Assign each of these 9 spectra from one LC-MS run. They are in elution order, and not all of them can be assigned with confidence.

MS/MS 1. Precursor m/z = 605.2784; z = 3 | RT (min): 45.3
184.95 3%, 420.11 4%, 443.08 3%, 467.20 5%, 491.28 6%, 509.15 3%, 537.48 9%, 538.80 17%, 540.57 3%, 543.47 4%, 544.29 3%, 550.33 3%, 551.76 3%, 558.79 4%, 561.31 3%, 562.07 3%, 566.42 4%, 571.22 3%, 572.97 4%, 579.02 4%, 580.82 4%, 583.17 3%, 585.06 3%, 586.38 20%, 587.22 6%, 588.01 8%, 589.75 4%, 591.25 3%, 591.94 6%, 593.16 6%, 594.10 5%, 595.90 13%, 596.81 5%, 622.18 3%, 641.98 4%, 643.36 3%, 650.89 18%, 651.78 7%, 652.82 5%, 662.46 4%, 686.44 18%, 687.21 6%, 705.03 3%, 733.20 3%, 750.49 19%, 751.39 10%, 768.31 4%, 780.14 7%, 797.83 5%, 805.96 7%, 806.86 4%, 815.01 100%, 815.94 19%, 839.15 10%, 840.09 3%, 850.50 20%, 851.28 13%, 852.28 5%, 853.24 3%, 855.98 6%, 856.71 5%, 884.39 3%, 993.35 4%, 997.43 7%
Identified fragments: {"y4": 420.11, "y5": 491.28, "b9^2": 538.80, "y10^2": 586.38, "y6": 622.18, "y11^2": 650.89, "y12^2": 686.44, "y13^2": 750.49, "y14^2": 815.01, "y15^2": 850.50}
Candidate peptides:
1. LAEQAERYDDMAAAMK at M+1 (confidence 85%)
Elemental formula: C75H121N21O27S2 | Theoretical neutral mass: 1811.8182 Da | Cleavages seen: 10 of 15 | Residues the ladder does not order: R7-D9, A13-K16

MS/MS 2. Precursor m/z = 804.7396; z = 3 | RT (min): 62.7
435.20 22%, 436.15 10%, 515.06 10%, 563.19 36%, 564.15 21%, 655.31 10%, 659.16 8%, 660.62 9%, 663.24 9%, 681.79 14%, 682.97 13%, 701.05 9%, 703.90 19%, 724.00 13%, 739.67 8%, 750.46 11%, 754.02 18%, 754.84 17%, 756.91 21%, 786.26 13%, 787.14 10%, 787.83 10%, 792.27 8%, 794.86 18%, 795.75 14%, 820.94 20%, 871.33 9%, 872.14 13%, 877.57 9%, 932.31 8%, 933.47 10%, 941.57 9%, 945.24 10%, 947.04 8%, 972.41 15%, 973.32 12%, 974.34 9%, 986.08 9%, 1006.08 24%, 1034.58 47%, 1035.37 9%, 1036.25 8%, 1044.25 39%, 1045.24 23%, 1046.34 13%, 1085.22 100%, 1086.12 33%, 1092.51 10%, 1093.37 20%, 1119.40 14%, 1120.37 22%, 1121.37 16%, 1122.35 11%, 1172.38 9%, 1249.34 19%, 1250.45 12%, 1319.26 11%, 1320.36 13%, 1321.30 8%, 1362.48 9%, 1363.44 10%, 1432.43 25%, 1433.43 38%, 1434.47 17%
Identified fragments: {"y19^3": 724.00, "y20^3": 756.91, "y14^2": 820.94, "y15^2 or b16^2": 877.57, "y16^2 or b9-17": 941.57, "y17^2": 1006.08, "y18^2": 1034.58, "y19^2": 1085.22}
Candidate peptides:
1. SGVTGEQIWLQINEPTPN(deam)DKGK (confidence 40%)
2. SGVTGEQIWLQIN(deam)EPTPNDKGK (confidence 25%)
3. SGVTGEQIWLQ(deam)INEPTPNDKGK (confidence 20%)
Same sequence; the site is what is uncertain.

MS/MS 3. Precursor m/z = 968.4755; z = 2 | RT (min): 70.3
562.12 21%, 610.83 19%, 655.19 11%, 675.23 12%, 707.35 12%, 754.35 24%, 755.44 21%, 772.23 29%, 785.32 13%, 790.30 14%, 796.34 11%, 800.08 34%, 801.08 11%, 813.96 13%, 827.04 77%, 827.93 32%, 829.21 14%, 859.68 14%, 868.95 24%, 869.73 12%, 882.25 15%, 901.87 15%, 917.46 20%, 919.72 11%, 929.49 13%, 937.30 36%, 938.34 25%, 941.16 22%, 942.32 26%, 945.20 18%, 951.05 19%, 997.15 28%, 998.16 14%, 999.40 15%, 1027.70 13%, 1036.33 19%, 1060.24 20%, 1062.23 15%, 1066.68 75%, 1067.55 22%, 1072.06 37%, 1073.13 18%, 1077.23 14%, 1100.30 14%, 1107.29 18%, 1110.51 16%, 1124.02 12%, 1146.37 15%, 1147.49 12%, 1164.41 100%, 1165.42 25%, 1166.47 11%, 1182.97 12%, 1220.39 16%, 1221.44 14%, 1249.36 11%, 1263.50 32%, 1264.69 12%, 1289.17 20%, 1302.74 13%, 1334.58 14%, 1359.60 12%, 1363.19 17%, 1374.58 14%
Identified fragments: {"y5": 562.12, "b8-18": 655.19, "y6": 675.23, "b9": 772.23, "y7": 790.30, "b10": 829.21, "b11-18": 882.25, "y8": 937.30, "y8 13C": 938.34, "b12": 999.40, "y9": 1036.33, "y10": 1107.29, "b13": 1146.37, "b13 13C": 1147.49, "y11": 1164.41, "y11 13C": 1165.42, "y12": 1263.50, "y12 13C": 1264.69, "y13": 1334.58, "b15": 1374.58}
Candidate peptides:
1. TGGVDTAAVGAVFDISNADR (confidence 99%)
Elemental formula: C81H130N24O31 | Theoretical neutral mass: 1934.9334 Da | Cleavages seen: 9 of 19 | Residues the ladder does not order: T1-A7, S16-R20

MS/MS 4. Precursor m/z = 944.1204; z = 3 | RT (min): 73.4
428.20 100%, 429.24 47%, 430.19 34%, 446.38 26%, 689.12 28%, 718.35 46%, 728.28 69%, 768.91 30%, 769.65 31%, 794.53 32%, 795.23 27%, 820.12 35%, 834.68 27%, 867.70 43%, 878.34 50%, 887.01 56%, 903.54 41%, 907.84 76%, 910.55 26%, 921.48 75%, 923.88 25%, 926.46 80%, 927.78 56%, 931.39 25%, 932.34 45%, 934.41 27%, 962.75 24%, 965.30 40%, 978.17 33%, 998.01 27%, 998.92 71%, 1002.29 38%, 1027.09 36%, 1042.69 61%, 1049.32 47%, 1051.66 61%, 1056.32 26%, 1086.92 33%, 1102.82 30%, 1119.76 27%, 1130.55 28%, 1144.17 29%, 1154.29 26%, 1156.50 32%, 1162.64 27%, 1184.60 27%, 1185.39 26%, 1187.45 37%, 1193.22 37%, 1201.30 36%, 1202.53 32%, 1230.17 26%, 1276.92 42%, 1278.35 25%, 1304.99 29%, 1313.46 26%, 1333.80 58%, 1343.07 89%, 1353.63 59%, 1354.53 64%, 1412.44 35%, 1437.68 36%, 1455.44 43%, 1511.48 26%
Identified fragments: {"y4": 428.20, "y7": 728.28, "y16^2": 795.23, "y19^2": 998.92, "b18^2": 1002.29, "y20^2": 1042.69, "b19^2": 1051.66, "y11": 1056.32, "b22^2": 1201.30, "b11": 1353.63}
Candidate peptides:
1. IVEYLQSYDEITAM(ox)TGDGVNDAPALK at M+1 (confidence 75%)

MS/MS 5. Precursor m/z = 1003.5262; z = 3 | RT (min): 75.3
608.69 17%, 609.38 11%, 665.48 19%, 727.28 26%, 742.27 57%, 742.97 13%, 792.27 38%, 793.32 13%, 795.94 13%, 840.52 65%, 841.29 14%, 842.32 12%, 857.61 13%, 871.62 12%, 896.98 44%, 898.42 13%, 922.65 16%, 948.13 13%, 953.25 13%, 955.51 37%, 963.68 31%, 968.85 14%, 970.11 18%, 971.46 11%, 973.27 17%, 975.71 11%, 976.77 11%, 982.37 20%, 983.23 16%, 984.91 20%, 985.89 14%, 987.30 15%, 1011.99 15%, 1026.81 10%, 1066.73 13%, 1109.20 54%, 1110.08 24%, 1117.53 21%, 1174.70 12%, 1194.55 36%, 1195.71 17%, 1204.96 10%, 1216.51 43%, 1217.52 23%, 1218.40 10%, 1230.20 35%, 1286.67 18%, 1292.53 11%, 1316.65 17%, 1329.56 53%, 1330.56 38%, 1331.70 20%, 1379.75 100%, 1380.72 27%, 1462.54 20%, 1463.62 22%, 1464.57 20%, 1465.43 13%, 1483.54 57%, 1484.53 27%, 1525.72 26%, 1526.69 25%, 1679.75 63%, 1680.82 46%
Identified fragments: {"b12^2": 608.69, "b13^2": 665.48, "y8": 727.28, "y15^2": 742.27, "b8": 792.27, "b8 13C": 793.32, "y17^2": 840.52, "y9": 842.32, "y18^2": 896.98, "y10": 955.51, "b10-17": 987.30, "y22^2": 1109.20, "b11": 1117.53, "y24^2": 1194.55, "b12": 1216.51, "b12 13C": 1217.52, "y25^2": 1230.20, "y26^2": 1286.67, "b13": 1329.56, "b13 13C": 1330.56, "y28^2": 1379.75, "y15": 1483.54, "y15 13C": 1484.53, "b15": 1525.72, "b15 13C": 1526.69, "y17": 1679.75, "y17 13C": 1680.82}
Candidate peptides:
1. HIADLAGNPDLVLPVPAFNVIN(deam)GGSHAGNK (confidence 85%)
Elemental formula: C134H210N38O41 | Theoretical neutral mass: 3007.5516 Da | Cleavages seen: 12 of 29 | Residues the ladder does not order: H1-I2, A3-D4, G7-N8, P9-L11, P14-V15, P16-V20, G23-K30

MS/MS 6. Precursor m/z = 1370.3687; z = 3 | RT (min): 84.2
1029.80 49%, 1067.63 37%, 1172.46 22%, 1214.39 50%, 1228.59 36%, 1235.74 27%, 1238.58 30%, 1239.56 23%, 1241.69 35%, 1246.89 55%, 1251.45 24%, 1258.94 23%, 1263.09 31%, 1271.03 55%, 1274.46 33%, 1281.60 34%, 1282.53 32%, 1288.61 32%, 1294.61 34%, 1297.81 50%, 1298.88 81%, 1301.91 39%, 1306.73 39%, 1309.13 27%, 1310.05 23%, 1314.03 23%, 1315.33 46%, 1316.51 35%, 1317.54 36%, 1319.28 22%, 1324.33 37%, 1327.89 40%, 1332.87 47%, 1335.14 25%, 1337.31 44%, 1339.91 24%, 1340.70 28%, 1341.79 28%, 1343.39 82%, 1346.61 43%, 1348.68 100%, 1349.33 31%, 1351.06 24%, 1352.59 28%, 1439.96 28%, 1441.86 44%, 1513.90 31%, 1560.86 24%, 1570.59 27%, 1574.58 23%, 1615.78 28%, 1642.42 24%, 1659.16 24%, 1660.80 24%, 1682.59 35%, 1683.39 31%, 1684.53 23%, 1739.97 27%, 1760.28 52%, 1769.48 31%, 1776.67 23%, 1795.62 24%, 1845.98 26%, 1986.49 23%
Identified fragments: {"y21^2": 1214.39, "y22^2": 1271.03, "y23^2": 1327.89, "b15 or b30^2": 1682.59, "b33^2": 1845.98, "y35^2": 1986.49}
Candidate peptides:
1. HLEGMSDQAIMELNLPTGIPIVYELDQN(deam)LKPTKPM(ox)R (confidence 15%)
2. HLEGMSDQAIMELNLPTGIPIVYELDQNLKPTKPM(ox)R at M+1 (confidence 10%)
3. HLEGMSDQAIMELNLPTGIPIVYELDQ(deam)NLKPTKPM(ox)R (confidence 10%)

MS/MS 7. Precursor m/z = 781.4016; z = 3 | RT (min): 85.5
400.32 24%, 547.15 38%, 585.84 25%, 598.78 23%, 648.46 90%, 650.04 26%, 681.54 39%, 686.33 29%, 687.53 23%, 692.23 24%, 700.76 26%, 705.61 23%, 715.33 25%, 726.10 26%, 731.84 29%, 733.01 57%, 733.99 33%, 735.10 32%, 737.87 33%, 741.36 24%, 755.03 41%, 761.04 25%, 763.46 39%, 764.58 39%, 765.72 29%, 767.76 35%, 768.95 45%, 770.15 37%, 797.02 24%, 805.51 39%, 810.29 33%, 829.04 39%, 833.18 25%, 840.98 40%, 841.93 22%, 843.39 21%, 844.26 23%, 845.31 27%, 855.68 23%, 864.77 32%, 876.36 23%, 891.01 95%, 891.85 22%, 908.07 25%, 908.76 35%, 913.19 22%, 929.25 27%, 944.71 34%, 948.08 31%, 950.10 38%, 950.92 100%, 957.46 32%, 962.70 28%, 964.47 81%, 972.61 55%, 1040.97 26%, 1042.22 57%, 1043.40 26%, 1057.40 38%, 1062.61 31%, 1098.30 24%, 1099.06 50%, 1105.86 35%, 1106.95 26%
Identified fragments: {"b12^2": 585.84, "y6": 686.33, "b8-18": 715.33, "b15^2": 764.58, "y14^2": 805.51, "b16^2": 829.04, "y15^2": 840.98, "b17^2": 864.77, "y8": 929.25, "b20^2": 1042.22, "b11": 1057.40}
Candidate peptides:
1. VGDEGGFAPNILENNEALELLK (confidence 90%)
Elemental formula: C103H164N26O36 | Theoretical neutral mass: 2341.1802 Da | Cleavages seen: 9 of 21 | Residues the ladder does not order: V1-F7, P9-I11, E13-N14, L18-L20, L21-K22

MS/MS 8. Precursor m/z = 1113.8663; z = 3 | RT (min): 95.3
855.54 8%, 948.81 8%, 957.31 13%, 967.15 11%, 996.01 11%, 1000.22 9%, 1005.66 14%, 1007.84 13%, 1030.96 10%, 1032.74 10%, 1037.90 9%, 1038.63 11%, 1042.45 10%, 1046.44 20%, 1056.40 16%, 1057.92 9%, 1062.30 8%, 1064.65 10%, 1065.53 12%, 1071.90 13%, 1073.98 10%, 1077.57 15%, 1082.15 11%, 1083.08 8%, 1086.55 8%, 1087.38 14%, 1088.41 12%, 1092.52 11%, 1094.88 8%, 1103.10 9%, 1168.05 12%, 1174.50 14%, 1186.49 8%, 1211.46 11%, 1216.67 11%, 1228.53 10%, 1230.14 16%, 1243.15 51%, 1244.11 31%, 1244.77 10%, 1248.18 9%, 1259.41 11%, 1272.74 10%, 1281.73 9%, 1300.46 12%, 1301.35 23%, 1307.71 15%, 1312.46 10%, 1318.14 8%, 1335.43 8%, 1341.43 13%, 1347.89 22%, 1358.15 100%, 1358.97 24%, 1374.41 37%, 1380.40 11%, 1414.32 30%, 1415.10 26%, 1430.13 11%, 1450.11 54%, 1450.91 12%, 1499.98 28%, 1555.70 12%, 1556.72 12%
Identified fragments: {"y17^2": 1064.65, "y20^2": 1243.15, "y23^2": 1414.32, "y24^2": 1450.11, "y26^2": 1555.70}
Candidate peptides:
1. VEIVAINDPFIDLNYMVYM(ox)FQYDSTHGK at M+1 (confidence 50%)
2. VEIVAIN(deam)DPFIDLNYMVYM(ox)FQYDSTHGK (confidence 15%)

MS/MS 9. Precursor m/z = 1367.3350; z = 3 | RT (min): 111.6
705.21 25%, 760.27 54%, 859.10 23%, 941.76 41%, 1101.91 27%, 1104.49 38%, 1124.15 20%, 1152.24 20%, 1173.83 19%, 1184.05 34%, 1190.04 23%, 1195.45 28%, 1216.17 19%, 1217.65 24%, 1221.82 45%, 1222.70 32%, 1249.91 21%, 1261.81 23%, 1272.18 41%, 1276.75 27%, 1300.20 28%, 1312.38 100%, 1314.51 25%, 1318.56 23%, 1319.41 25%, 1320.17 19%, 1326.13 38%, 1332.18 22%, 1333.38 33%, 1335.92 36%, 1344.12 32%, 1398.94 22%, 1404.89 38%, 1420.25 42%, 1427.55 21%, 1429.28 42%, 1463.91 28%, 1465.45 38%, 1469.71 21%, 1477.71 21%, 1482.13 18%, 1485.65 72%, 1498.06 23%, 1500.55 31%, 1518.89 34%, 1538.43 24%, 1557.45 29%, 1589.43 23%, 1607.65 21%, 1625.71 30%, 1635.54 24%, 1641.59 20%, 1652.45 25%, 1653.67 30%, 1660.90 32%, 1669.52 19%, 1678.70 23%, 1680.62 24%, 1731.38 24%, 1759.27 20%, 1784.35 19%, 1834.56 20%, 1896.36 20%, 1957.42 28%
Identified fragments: {"y6": 760.27, "y19^2": 1101.91, "y10": 1104.49, "b21^2": 1184.05, "y11": 1217.65, "y22^2": 1272.18, "y12": 1318.56, "b23^2": 1333.38, "y23^2": 1335.92, "y26^2": 1485.65, "b26^2": 1498.06, "b14-18": 1538.43, "a15": 1641.59, "b15": 1669.52, "y30^2": 1680.62, "b33^2": 1834.56}
Candidate peptides:
1. DYVSQFESSSLGQQLNLNLLENWDTLGSTVSQLQER at M+1 (confidence 80%)

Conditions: The protease used was trypsin. Ions fragmented via CID. MS2 resolution: low (0.5 m/z tolerance).